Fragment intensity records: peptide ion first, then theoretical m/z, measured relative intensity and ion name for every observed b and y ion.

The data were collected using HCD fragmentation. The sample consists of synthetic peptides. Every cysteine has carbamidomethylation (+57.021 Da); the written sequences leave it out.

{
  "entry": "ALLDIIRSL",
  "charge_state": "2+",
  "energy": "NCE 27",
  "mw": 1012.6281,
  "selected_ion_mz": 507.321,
  "mz": [132.102, 185.128, 219.134, 298.213, 301.205, 375.235, 413.239, 415.261, 471.803, 488.319, 526.324, 601.403, 716.430, 795.509, 829.514, 882.541, 942.598],
  "RelativeIntensity": [2, 55, 6, 10, 1, 14, 16, 16, 3, 41, 6, 33, 95, 5, 100, 1, 2],
  "ion": ["y1+", "b2+", "y2+", "b3+", "y5++", "y3+", "b4+", "y7++", "y8++", "y4+", "b5+", "y5+", "y6+", "b7+", "y7+", "b8+", "y8+"]
}

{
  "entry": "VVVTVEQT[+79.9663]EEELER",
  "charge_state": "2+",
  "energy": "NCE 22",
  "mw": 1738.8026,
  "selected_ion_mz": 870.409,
  "mz": [175.119, 199.144, 298.213, 304.162, 399.260, 417.246, 498.329, 546.288, 627.371, 671.282, 675.331, 721.806, 771.340, 820.874, 985.387, 1113.446, 1242.489, 1323.572, 1341.557],
  "RelativeIntensity": [35, 61, 45, 29, 46, 31, 28, 26, 28, 13, 28, 54, 100, 27, 20, 28, 92, 24, 44],
  "ion": ["y1+", "b2+", "b3+", "y2+", "b4+", "y3+", "b5+", "y4+", "b6+", "y10++", "y5+", "y11++", "y12++", "y13++", "y7+", "y8+", "y9+", "b11+", "y10+"]
}

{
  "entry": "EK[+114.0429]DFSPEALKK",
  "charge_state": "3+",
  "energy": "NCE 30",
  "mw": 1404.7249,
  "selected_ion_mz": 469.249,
  "mz": [147.113, 230.168, 275.208, 343.216, 372.188, 386.732, 388.292, 459.329, 487.215, 517.779, 588.372, 630.317, 634.283, 685.424, 721.315, 772.456, 919.525],
  "RelativeIntensity": [25, 4, 18, 100, 5, 11, 15, 41, 4, 6, 36, 2, 3, 94, 9, 12, 3],
  "ion": ["y1+", "y4++", "y2+", "y6++", "b2+", "y7++", "y3+", "y4+", "b3+", "y9++", "y5+", "b10++", "b4+", "y6+", "b5+", "y7+", "y8+"]
}

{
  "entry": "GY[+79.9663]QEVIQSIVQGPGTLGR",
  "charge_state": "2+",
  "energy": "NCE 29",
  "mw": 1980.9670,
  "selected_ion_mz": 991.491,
  "mz": [175.119, 232.140, 301.058, 345.224, 429.117, 558.160, 600.346, 657.228, 657.368, 770.312, 785.426, 884.495, 898.371, 985.403, 997.579, 1084.611, 1098.487, 1197.555, 1212.670, 1325.754, 1382.635, 1424.822, 1553.865],
  "RelativeIntensity": [8, 15, 17, 7, 28, 65, 28, 61, 84, 32, 56, 77, 13, 9, 26, 73, 6, 8, 100, 100, 3, 19, 9],
  "ion": ["y1+", "y2+", "b2+", "y3+", "b3+", "b4+", "y6+", "b5+", "y7+", "b6+", "y8+", "y9+", "b7+", "b8+", "y10+", "y11+", "b9+", "b10+", "y12+", "y13+", "b12+", "y14+", "y15+"]
}